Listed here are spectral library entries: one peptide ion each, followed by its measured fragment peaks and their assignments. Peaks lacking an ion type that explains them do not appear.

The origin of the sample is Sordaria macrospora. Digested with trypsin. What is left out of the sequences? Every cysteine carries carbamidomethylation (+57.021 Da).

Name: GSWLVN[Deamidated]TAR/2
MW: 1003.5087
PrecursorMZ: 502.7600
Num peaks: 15
72.081 190 imm V
86.097 320 imm L/I
117.066 45 a2
145.061 52 b2
159.091 999 imm W
175.119 148 y1
272.175 154 int(WL-CO)
300.171 60 int(WL)
313.128 483 b3-H2O
331.140 167 b3
347.203 325 y3
444.222 64 b4
462.229 401 y4
561.298 919 y5
674.382 710 y6
ID confidence: almost certain, 99%